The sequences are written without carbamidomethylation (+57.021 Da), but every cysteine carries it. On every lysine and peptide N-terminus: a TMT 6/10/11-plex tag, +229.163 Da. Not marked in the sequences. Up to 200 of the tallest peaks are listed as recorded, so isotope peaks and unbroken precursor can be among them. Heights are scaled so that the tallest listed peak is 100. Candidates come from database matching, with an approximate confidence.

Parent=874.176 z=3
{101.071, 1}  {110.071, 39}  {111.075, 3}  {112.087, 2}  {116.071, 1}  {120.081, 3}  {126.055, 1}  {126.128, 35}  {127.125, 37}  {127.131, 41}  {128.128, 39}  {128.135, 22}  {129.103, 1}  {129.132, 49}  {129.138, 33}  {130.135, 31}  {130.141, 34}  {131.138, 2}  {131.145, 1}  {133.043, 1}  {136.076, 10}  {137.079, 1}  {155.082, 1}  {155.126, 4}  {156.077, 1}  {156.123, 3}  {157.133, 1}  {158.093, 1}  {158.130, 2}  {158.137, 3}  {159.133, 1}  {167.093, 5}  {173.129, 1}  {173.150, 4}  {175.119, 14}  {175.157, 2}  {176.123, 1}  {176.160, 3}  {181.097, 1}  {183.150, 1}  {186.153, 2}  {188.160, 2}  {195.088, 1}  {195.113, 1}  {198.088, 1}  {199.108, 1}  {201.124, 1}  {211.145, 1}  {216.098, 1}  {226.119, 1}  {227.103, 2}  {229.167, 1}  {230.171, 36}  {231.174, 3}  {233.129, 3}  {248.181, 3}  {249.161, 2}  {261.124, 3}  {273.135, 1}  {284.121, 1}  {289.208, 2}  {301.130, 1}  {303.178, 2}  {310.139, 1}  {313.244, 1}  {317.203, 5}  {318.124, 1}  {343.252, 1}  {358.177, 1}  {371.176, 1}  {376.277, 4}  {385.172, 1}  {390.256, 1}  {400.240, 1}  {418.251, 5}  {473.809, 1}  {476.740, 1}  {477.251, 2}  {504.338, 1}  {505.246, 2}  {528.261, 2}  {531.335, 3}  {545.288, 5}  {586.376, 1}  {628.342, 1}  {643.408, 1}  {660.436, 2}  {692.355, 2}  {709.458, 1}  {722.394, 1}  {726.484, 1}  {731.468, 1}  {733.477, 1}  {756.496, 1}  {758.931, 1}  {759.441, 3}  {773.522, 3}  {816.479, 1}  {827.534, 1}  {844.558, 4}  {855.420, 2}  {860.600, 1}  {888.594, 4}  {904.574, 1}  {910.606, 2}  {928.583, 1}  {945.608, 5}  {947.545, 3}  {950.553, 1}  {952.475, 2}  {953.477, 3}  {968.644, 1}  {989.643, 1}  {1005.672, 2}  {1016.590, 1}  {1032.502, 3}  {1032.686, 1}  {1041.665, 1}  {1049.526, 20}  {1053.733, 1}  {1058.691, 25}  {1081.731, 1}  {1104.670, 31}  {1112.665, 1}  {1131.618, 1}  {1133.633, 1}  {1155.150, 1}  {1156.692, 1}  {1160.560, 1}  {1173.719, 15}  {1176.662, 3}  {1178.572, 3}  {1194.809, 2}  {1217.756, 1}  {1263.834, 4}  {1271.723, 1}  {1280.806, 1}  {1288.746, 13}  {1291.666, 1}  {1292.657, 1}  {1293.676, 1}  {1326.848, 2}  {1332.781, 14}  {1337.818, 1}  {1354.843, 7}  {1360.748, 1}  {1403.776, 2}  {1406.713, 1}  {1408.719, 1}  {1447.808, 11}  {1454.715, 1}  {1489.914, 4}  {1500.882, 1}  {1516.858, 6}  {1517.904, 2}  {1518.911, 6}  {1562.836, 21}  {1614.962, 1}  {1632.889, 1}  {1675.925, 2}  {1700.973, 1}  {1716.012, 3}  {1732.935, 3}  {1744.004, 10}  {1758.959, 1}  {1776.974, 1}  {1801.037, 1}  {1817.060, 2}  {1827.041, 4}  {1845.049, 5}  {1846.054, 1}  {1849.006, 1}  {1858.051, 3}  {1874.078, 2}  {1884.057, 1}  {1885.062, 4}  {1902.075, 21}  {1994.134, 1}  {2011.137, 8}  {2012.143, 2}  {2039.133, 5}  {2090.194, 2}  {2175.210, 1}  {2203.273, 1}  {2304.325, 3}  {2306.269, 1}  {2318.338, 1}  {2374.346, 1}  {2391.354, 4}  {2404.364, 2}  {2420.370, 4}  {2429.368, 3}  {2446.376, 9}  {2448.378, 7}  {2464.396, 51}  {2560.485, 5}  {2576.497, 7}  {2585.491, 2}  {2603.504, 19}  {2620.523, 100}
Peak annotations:
- 101.07: imm. Q
- 112.09: imm. R-NH3
- 126.13: reporter ion
- 127.13: reporter ion
- 127.13: reporter ion
- 128.13: reporter ion
- 128.14: reporter ion
- 129.13: reporter ion
- 129.14: reporter ion
- 130.14: reporter ion
- 130.14: reporter ion
- 131.14: reporter ion
- 131.15: reporter ion
- 158.09: y1-NH3
- 175.12: y1
- 176.12: y1 isotope
- 230.17: whole tag
- 231.17: whole tag isotope
- 289.21: a1
- 303.18: y2
- 317.20: b1
- 390.26: a2
- 400.24: b2-H2O
- 418.25: b2
- 531.34: b3
- 643.41: y3-NH3
- 660.44: y3
- 756.50: y4-NH3
- 758.93: y11^2+
- 773.52: y4
- 827.53: y5-NH3
- 844.56: y5
- 860.60: a4
- 888.59: b4
- 928.58: y6-NH3
- 945.61: y6
- 989.64: b5
- 1041.67: y7-NH3
- 1058.69: y7
- 1104.67: b6
- 1156.69: y8-NH3
- 1173.72: y8
- 1217.76: b7
- 1271.72: y9-NH3
- 1288.75: y9
- 1332.78: b8
- 1403.78: y10
- 1447.81: b9
- 1516.86: y11
- 1562.84: b10
- 1675.93: b11
- 1732.94: y13
- 1758.96: b12-H2O
- 1776.97: b12
- 2090.19: y14
- 2203.27: y15
- 2304.33: y16
- 2318.34: b15
- 2429.37: b16-NH3
- 2620.52: p
First choice: STIKTDLDDDITALKQR, almost certain
Modified residues: only the fixed ones | Chemical formula: C105[13C]12H201N26[15N]3O37 | Protein match: Parafibromin (CDC73, Q6P1J9) | Location: 195-211 | Stretches of unproven order: none

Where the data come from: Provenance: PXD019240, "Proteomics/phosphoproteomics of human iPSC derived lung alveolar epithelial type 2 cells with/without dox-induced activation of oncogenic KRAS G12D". Sample from Homo sapiens. Recorded for this sample: strain: iPSC line with NKX2-1 GFP and SFTPC tdTomato reporters; material: iPSC-derived alveolar epithelial type 2 cells; genotype: doxycycline-inducible KRAS G12D in AAVS1; extract: whole proteome; tmt mix: doxycycline vs vehicle. The enzyme used for digestion was trypsin. Data acquired on Q Exactive HF-X. Where isotope peaks gave a fragment's charge, it was converted to its singly charged m/z.